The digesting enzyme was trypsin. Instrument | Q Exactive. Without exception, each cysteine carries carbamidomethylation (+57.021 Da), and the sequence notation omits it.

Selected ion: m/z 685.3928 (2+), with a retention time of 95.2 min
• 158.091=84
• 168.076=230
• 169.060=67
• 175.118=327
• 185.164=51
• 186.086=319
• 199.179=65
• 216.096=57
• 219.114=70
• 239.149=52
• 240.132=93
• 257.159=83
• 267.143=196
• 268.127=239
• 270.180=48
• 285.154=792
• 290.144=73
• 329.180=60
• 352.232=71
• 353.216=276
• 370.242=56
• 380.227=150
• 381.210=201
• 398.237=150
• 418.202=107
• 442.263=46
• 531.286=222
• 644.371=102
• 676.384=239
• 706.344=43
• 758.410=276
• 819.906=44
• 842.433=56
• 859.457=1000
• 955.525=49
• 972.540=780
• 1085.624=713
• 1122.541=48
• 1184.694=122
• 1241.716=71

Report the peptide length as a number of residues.
12 residues long.

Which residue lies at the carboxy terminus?
Arginine, i.e. R.

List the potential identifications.
QGVIITNILQDR
Probability: 0.99
Next best: nothing close

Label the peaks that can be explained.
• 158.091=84 a2
• 168.076=230 b2-H2O
• 169.060=67 b2-NH3
• 175.118=327 y1
• 185.164=51 none
• 186.086=319 b2
• 199.179=65 none
• 216.096=57 internal TN
• 219.114=70 none
• 239.149=52 none
• 240.132=93 none
• 257.159=83 a3
• 267.143=196 b3-H2O
• 268.127=239 b3-NH3
• 270.180=48 internal GVI
• 285.154=792 b3
• 290.144=73 y2
• 329.180=60 internal ITN
• 352.232=71 none
• 353.216=276 none
• 370.242=56 a4
• 380.227=150 b4-H2O
• 381.210=201 b4-NH3
• 398.237=150 b4
• 418.202=107 y3
• 442.263=46 internal IITN
• 531.286=222 y4
• 644.371=102 y5
• 676.384=239 parent-H2O++
• 706.344=43 none
• 758.410=276 y6
• 819.906=44 none
• 842.433=56 y7-NH3
• 859.457=1000 y7
• 955.525=49 none
• 972.540=780 y8
• 1085.624=713 y9
• 1122.541=48 none
• 1184.694=122 y10
• 1241.716=71 y11

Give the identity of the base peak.
The signal at m/z 859.457 corresponds to y7, namely the last 7 residues (TNILQDR), charge 1+.